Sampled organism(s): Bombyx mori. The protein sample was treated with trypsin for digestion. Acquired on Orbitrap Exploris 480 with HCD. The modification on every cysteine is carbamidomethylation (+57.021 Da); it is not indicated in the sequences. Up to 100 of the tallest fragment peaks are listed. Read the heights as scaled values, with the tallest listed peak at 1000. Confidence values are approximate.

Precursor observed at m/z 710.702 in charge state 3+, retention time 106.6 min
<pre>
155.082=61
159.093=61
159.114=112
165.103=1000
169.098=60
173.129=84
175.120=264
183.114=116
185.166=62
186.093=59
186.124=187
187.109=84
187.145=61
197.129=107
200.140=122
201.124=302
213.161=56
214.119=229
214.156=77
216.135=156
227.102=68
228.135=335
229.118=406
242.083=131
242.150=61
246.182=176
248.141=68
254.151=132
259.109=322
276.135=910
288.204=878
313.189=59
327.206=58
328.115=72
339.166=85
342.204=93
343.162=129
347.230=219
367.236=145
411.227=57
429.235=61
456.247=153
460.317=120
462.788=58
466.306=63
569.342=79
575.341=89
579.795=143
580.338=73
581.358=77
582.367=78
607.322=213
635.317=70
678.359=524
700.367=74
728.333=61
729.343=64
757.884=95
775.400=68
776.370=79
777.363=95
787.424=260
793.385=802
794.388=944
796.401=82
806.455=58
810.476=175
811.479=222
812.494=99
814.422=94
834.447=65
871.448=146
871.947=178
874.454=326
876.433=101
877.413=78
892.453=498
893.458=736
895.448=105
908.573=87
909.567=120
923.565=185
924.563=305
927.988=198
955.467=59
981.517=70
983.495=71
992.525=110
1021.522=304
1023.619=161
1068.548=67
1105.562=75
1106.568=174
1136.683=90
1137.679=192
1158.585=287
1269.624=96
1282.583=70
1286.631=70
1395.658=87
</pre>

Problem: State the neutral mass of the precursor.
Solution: Multiplying (m/z − 1.00728) by 3 gives a neutral mass of 2129.084 Da.

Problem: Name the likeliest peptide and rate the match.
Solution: FQINLDIQHFSPDDITVK [99%]

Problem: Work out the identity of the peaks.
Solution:
276.135 → b2
874.454 → y8
259.109 → b2-NH3
1021.522 → y9
1158.585 → y10
787.424 → y7
347.230 → y3
927.988 → y16 2+
871.947 → y15 2+ 13C
246.182 → y2
456.247 → int INLD
871.448 → y15 2+
579.795 → y10 2+
343.162 → int NLD
460.317 → y4
1269.624 → y11-NH3
757.884 → y13 2+
814.422 → y14 2+
342.204 → int LDI
575.341 → y5
700.367 → y12 2+
328.115 → int PDD
983.495 → b17-H2O 2+
1286.631 → y11
635.317 → y11-NH3 2+
248.141 → a2
429.235 → int DITV

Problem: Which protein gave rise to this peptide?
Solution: SHSP domain-containing protein (101736792, A0A8R1WFX5), residues 64 to 81.